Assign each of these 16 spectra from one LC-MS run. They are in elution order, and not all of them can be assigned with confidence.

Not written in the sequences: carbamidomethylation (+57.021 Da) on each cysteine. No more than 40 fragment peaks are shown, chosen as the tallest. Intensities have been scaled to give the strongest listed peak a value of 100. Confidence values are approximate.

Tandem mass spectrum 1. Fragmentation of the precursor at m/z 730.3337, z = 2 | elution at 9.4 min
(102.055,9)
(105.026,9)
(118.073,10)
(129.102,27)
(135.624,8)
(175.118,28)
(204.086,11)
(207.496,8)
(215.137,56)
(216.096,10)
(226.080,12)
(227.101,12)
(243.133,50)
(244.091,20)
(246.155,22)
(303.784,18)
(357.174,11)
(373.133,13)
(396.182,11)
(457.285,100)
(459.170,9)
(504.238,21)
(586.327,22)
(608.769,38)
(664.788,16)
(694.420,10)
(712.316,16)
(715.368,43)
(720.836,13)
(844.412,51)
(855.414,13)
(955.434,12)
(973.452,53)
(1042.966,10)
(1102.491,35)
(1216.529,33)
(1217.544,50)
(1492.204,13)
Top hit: LENEEEEEPGKR as its M+1 isotope
Conf.: 90%
Not ruled out: none close
Fragment matches:
- Imm-E, 102.055
- y1, 175.118
- a2, 215.137
- EN-CO internal, 216.096
- EN-H2O internal, 226.080
- EP internal, 227.101
- b2, 243.133
- EN internal, 244.091
- b3, 357.174
- ENE internal, 373.133
- y4, 457.285
- y5, 586.327
- y10²⁺, 608.769
- y6, 715.368
- y7, 844.412
- y8-H2O, 955.434
- y8, 973.452
- y9, 1102.491
- y10, 1216.529

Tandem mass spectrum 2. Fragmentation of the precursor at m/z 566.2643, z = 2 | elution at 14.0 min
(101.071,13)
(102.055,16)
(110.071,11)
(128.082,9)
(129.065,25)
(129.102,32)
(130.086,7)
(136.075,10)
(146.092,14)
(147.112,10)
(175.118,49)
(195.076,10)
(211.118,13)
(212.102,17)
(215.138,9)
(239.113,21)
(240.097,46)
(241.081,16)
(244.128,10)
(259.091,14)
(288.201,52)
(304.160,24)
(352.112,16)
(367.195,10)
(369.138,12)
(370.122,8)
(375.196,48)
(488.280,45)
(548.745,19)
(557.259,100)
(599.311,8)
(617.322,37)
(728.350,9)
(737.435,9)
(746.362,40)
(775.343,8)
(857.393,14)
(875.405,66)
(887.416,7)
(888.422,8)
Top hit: QQEEELAER
Conf.: 99%
Not ruled out: none close
Fragment matches:
- a1, 101.071
- Imm-E, 102.055
- y1, 175.118
- b2-H2O, 239.113
- b2-NH3, 240.097
- EE-H2O internal, 241.081
- EE internal, 259.091
- y2, 304.160
- b3-NH3, 369.138
- y3, 375.196
- y4, 488.280
- p-H2O²⁺, 557.259
- y5-H2O, 599.311
- y5, 617.322
- y6-H2O, 728.350
- y6, 746.362
- y7-H2O, 857.393
- y7, 875.405

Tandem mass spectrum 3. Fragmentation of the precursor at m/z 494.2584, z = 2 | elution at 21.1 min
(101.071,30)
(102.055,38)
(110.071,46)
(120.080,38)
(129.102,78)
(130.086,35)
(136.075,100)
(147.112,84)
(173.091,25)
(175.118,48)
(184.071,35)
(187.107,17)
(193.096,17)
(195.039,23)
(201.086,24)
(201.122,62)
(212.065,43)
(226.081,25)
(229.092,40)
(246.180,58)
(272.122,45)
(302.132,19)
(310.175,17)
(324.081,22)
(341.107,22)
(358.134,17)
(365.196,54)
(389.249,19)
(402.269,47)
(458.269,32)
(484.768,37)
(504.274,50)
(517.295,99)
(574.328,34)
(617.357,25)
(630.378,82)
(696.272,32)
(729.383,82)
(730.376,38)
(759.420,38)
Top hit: NNEIDGVVK
Conf.: 99%
Not ruled out: none close
Fragment matches:
- Imm-E, 102.055
- y1-H2O, 129.102
- y1-NH3, 130.086
- y1, 147.112
- b2-NH3, 212.065
- b2, 229.092
- y2, 246.180
- DGV internal, 272.122
- b3-NH3, 341.107
- b3, 358.134
- y4, 402.269
- y5, 517.295
- y6, 630.378
- y7, 759.420

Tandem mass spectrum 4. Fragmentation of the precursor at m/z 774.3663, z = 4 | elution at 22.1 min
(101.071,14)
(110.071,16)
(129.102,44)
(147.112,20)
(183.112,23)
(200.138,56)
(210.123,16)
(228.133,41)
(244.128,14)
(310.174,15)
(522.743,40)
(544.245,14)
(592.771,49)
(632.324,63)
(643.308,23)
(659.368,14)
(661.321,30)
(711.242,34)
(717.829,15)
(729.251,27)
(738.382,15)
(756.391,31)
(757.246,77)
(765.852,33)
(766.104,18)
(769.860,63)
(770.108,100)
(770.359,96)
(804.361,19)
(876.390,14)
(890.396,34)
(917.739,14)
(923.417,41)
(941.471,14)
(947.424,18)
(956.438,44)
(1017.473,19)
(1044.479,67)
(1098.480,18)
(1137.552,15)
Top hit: QVVVEESKGDENHVEENKPAEEAEAAEK
Conf.: 90%
Not ruled out: none close
Fragment matches:
- a1, 101.071
- Imm-H, 110.071
- y1-H2O, 129.102
- y1, 147.112
- a2, 200.138
- b2-H2O, 210.123
- b2, 228.133
- b3-NH3, 310.174
- y10²⁺, 522.743
- b13-NH3²⁺, 717.829
- p-H2O⁴⁺, 769.860
- p-NH3⁴⁺, 770.108
- p-NH3⁴⁺ 13C, 770.359
- y22³⁺, 804.361
- y8, 876.390
- y24³⁺, 890.396
- y25³⁺, 923.417
- y9, 947.424
- y26³⁺, 956.438
- b18-NH3²⁺, 1017.473
- y10, 1044.479
- y20²⁺, 1098.480

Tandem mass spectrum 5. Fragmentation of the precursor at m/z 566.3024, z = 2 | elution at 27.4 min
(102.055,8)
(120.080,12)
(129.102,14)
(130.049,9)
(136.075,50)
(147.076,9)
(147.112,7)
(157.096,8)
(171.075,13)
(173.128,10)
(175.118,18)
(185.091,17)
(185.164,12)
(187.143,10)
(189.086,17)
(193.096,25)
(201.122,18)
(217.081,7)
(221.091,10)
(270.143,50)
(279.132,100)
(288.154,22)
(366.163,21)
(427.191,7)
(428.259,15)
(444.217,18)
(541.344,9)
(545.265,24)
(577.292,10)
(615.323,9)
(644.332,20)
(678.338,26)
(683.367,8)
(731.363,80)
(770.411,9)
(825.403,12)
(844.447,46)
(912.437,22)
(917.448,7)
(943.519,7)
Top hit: STVISVTPGDR
Conf.: 99%
Not ruled out: none close
Fragment matches:
- b2-H2O, 171.075
- TV-CO internal, 173.128
- y1, 175.118
- b2, 189.086
- TV internal, 201.122
- b3-H2O, 270.143
- b3, 288.154
- y4-NH3, 427.191
- y4, 444.217
- y5, 545.265
- y6, 644.332
- y7, 731.363
- y8, 844.447
- y9, 943.519

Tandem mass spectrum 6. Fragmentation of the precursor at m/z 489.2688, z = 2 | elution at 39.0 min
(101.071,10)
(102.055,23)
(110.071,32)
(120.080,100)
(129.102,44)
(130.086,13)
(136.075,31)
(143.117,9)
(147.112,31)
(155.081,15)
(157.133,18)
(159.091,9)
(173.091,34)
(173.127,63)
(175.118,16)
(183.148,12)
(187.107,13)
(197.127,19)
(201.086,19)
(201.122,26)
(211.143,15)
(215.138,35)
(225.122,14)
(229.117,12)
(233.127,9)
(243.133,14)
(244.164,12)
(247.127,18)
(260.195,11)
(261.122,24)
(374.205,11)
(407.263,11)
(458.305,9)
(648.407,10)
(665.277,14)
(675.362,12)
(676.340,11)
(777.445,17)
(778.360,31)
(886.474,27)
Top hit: AEEIQFLK
Conf.: 99%
Not ruled out: none close
Fragment matches:
- Imm-Q, 101.071
- Imm-E, 102.055
- Imm-F, 120.080
- y1-H2O, 129.102
- y1-NH3, 130.086
- y1, 147.112
- a2, 173.091
- b2, 201.086
- y2, 260.195
- y3, 407.263
- y5, 648.407
- y6, 777.445

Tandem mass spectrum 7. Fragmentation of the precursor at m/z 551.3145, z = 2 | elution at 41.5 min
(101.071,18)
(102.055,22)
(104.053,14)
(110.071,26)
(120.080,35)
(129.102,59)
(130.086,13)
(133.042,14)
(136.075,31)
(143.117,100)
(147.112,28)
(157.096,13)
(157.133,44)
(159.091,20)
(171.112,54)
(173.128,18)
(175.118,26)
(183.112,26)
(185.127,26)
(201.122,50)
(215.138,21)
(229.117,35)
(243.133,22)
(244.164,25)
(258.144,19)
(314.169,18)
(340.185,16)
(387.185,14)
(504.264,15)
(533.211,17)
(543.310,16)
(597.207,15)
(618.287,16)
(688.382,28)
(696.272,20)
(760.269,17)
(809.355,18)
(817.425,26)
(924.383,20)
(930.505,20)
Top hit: AVIEALVEEK as its M+1 isotope
Conf.: 99%
Not ruled out: none close
Fragment matches:
- Imm-E, 102.055
- y1-H2O, 129.102
- y1-NH3, 130.086
- a2, 143.117
- y1, 147.112
- b2, 171.112
- y2-H2O, 258.144
- IEA internal, 314.169
- y3-H2O, 387.185
- y4, 504.264
- y6, 688.382
- y7, 817.425
- y8, 930.505

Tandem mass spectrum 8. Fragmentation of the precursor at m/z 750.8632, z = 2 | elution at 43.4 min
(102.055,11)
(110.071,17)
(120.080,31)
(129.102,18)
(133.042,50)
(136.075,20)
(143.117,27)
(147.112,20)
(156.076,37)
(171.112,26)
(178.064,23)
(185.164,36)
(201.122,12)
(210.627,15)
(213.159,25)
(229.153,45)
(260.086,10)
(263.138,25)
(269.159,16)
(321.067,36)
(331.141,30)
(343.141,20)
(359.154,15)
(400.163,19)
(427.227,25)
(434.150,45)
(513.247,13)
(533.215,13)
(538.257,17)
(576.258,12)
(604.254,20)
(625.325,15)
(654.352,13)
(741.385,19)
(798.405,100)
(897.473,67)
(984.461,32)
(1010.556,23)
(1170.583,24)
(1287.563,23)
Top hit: AVCCLVGSVQGTIH
Conf.: 99%
Not ruled out: none close
Fragment matches:
- Imm-H, 110.071
- Imm-C(cam), 133.042
- a2, 143.117
- y1, 156.076
- b2, 171.112
- LV-CO internal, 185.164
- LV internal, 213.159
- y2, 269.159
- CC internal, 321.067
- b3, 331.141
- y4, 427.227
- CCL internal, 434.150
- VCCL internal, 533.215
- y5-NH3, 538.257
- a5, 576.258
- b5, 604.254
- y6, 654.352
- y7, 741.385
- y8, 798.405
- y9, 897.473
- y10, 1010.556
- y11, 1170.583

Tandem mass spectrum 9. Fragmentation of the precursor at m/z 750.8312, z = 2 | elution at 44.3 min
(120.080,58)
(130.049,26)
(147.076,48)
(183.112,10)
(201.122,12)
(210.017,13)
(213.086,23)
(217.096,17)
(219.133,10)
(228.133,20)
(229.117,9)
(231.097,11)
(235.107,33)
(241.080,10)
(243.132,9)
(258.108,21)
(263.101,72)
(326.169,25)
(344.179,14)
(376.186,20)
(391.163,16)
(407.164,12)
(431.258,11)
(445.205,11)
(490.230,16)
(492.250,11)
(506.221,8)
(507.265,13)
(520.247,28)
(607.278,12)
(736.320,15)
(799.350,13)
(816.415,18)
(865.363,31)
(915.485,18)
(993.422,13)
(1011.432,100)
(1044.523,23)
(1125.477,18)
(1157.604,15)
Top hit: FDLNPDGHLSEEQ
Conf.: 85%
Not ruled out: none close
Fragment matches:
- Imm-F, 120.080
- y1-NH3, 130.049
- y1, 147.076
- LS-H2O internal, 183.112
- LS internal, 201.122
- PD internal, 213.086
- LN internal, 228.133
- DL internal, 229.117
- a2, 235.107
- y2-H2O, 258.108
- b2, 263.101
- b3, 376.186
- PDGH internal, 407.164
- b4, 490.230
- y9²⁺, 506.221
- PDGHL internal, 520.247
- PDGHLS internal, 607.278
- y7, 799.350
- y9-H2O, 993.422
- y9, 1011.432
- y10, 1125.477

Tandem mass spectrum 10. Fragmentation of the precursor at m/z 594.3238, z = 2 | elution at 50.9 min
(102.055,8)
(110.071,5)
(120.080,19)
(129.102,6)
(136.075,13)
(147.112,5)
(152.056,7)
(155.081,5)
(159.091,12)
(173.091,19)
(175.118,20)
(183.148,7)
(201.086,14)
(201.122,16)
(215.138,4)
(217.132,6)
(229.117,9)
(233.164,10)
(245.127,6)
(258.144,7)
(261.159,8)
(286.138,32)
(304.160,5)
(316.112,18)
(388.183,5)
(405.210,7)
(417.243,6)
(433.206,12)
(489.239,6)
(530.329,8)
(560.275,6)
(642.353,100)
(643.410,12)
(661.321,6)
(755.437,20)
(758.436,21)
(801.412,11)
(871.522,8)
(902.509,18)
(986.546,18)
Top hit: GDIFIPIQER
Conf.: 99%
Not ruled out: none close
Fragment matches:
- Imm-E, 102.055
- Imm-F, 120.080
- y1, 175.118
- DI-CO internal, 201.122
- DI internal, 229.117
- IF-CO internal, 233.164
- a3, 258.144
- IF internal, 261.159
- b3, 286.138
- y2, 304.160
- a4, 405.210
- b4, 433.206
- y5, 642.353
- y6, 755.437
- y7, 902.509

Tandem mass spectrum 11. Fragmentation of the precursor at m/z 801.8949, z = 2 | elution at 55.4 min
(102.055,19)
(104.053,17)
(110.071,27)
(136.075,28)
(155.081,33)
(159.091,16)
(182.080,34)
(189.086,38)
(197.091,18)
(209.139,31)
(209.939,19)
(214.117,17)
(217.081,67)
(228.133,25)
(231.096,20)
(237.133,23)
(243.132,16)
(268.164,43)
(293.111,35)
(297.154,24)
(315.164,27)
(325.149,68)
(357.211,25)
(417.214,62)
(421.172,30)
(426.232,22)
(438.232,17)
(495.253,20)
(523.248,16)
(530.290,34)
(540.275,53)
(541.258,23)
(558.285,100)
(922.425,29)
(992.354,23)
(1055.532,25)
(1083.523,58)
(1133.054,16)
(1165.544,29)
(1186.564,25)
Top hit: VNQ(-nh3)IGSVTESINACK
Conf.: 30%
Not ruled out: VN(-nh3)QIGSVTESINACK - 5%
Fragment matches (first sequence):
- Imm-E, 102.055
- b2-NH3, 197.091
- b2, 214.117
- a3, 297.154
- b3, 325.149
- b4, 438.232
- b5, 495.253
- y8, 922.425
- y11, 1165.544

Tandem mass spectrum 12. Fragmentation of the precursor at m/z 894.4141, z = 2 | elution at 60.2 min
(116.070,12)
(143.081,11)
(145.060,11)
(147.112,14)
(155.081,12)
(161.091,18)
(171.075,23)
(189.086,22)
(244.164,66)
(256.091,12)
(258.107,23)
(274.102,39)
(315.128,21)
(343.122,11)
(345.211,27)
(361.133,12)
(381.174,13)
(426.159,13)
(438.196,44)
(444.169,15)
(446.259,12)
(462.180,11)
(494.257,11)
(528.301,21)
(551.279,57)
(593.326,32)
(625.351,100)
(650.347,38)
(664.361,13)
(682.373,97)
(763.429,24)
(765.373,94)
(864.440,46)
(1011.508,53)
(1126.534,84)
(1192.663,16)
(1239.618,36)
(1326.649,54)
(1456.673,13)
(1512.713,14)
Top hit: STSGESLDFVGDFTTPK
Conf.: 99%
Not ruled out: none close
Fragment matches:
- SG internal, 145.060
- y1, 147.112
- a2, 161.091
- b2-H2O, 171.075
- b2, 189.086
- y2, 244.164
- SGE-H2O internal, 256.091
- b3-H2O, 258.107
- SGE internal, 274.102
- b4-H2O, 315.128
- y3, 345.211
- SGES internal, 361.133
- b5-H2O, 444.169
- y4, 446.259
- b5, 462.180
- y5, 593.326
- y7, 765.373
- y8, 864.440
- y9, 1011.508
- y10, 1126.534
- y11, 1239.618
- y12, 1326.649
- y14, 1512.713

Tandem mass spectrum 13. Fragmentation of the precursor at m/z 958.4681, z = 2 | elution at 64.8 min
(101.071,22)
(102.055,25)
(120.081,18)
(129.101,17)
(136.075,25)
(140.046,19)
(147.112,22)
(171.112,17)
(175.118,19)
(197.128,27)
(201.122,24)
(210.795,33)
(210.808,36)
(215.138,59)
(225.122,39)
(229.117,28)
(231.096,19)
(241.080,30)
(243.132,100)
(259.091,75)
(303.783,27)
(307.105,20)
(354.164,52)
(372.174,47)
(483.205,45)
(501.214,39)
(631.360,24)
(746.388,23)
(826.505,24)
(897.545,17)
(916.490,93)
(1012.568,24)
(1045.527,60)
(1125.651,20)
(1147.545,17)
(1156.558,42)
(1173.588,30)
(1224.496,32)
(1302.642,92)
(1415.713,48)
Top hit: ELEELEQEGLDEELLK
Conf.: 99%
Not ruled out: none close
Fragment matches:
- Imm-Q, 101.071
- a1, 102.055
- y1-H2O, 129.101
- y1, 147.112
- GL internal, 171.112
- LD-CO internal, 201.122
- a2, 215.138
- b2-H2O, 225.122
- LD internal, 229.117
- EE-CO internal, 231.096
- EE-H2O internal, 241.080
- b2, 243.132
- EE internal, 259.091
- b3-H2O, 354.164
- b3, 372.174
- b4-H2O, 483.205
- b4, 501.214
- y5, 631.360
- y6, 746.388
- y8, 916.490
- y9, 1045.527
- y10-NH3, 1156.558
- y10, 1173.588
- y11, 1302.642
- y12, 1415.713

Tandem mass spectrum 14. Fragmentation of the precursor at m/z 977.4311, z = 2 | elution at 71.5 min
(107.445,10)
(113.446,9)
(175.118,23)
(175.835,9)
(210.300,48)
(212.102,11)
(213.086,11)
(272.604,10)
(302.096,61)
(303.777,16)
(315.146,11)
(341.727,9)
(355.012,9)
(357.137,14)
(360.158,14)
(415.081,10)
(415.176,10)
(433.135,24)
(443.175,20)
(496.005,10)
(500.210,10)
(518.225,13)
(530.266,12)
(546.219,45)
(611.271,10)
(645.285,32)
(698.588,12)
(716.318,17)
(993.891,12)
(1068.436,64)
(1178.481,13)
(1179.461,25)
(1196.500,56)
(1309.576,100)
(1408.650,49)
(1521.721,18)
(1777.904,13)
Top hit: DADMLVLQNCDELFDR
Conf.: 90%
Not ruled out: none close
Fragment matches:
- y1, 175.118
- b3, 302.096
- DML internal, 360.158
- b4, 433.135
- a5, 518.225
- b5, 546.219
- b6, 645.285
- y8, 1068.436
- y9-H2O, 1178.481
- y9-NH3, 1179.461
- y9, 1196.500
- y10, 1309.576
- y11, 1408.650
- y12, 1521.721

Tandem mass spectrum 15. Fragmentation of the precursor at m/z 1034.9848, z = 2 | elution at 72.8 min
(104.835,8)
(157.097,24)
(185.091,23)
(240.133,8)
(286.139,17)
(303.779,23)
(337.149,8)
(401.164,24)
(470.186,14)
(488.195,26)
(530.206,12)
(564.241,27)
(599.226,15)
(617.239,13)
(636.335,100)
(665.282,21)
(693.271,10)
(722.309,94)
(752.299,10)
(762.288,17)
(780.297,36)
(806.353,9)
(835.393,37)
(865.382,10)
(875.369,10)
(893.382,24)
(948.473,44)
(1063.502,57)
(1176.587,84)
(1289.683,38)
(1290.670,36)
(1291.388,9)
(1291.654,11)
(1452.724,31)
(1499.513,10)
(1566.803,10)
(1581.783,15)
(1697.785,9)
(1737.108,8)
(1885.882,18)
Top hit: SPTSDEYILDLLGTCEQK
Conf.: 99%
Not ruled out: none close
Fragment matches:
- a2, 157.097
- b2, 185.091
- b3, 286.139
- PTSD internal, 401.164
- b5-H2O, 470.186
- b5, 488.195
- PTSDE internal, 530.206
- y4, 564.241
- b6-H2O, 599.226
- b6, 617.239
- y11-H2O²⁺, 636.335
- y5, 665.282
- PTSDEY internal, 693.271
- y6, 722.309
- b7-H2O, 762.288
- b7, 780.297
- y7, 835.393
- a8, 865.382
- b8-H2O, 875.369
- b8, 893.382
- y8, 948.473
- y9, 1063.502
- y10, 1176.587
- y11, 1289.683
- y12, 1452.724
- y13, 1581.783

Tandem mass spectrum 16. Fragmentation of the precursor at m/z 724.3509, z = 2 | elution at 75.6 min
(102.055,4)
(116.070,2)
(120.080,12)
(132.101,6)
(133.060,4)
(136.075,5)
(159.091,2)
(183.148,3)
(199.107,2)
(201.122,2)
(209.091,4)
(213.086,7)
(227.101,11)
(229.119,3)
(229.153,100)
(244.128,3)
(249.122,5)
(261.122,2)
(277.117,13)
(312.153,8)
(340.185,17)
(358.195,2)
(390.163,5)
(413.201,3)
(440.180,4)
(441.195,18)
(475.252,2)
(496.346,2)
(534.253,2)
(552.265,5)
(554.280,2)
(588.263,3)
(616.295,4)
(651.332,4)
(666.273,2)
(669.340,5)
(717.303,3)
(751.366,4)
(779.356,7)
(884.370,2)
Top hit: FEYPELPDVEPL
Conf.: 99%
Not ruled out: none close
Fragment matches:
- Imm-E, 102.055
- Imm-F, 120.080
- y1, 132.101
- Imm-Y, 136.075
- PE-CO internal, 199.107
- VE-CO internal, 201.122
- PE-H2O internal, 209.091
- PD internal, 213.086
- PE internal, 227.101
- VE internal, 229.119
- y2, 229.153
- a2, 249.122
- YP internal, 261.122
- b2, 277.117
- PDV internal, 312.153
- y3-H2O, 340.185
- y3, 358.195
- EYP internal, 390.163
- b3, 440.180
- PDVE internal, 441.195
- PELPD internal, 552.265
- y5-H2O, 554.280
- y6-H2O, 651.332
- b5, 666.273
- y6, 669.340
- a6, 751.366
- b6, 779.356

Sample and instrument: Biological source: Actinia fragacea. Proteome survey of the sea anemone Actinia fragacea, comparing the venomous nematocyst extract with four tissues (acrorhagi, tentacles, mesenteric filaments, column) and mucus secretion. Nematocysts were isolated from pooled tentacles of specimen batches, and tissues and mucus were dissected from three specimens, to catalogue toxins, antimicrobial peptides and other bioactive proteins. Sample conditions: extract: SDT buffer protein extract, trypsin digest. Proteolysis: trypsin. Which instrument and fragmentation? Q Exactive HF and HCD.